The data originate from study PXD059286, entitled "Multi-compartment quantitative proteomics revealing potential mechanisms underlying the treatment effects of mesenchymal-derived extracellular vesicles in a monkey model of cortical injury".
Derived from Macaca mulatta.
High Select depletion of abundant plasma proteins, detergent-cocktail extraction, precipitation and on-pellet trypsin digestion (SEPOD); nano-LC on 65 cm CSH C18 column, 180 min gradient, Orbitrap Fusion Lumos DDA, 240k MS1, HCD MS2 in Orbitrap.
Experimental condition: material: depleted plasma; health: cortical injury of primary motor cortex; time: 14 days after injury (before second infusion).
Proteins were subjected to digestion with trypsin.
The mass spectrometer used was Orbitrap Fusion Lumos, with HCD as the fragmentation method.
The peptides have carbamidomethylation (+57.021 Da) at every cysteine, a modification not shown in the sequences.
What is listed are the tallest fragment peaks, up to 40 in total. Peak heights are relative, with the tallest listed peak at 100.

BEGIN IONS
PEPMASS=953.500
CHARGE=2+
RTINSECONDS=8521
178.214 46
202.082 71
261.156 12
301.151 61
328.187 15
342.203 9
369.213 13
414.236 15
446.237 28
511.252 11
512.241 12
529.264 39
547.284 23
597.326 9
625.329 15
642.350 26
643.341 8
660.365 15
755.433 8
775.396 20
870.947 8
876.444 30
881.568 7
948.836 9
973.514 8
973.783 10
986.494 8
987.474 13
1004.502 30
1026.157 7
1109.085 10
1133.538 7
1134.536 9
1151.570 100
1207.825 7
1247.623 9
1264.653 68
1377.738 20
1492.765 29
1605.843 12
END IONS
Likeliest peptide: SNVLDIIFQTDLTGQNK
Chance of being right: 0.99
Measured neutral mass: 1904.985 Da
Fragment annotation: 202.082 is b2, 261.156 is y2, 301.151 is b3, 328.187 is internal VLD, 342.203 is internal LDI, 414.236 is b4, 446.237 is y4, 511.252 is b5-H2O, 529.264 is b5, 547.284 is y5, 642.350 is b6, 643.341 is y6-NH3, 660.365 is y6, 755.433 is b7, 775.396 is y7, 876.444 is y8, 986.494 is y9-H2O, 987.474 is y9-NH3, 1004.502 is y9, 1134.536 is y10-NH3, 1151.570 is y10, 1247.623 is y11-NH3, 1264.653 is y11, 1377.738 is y12, 1492.765 is y13, 1605.843 is y14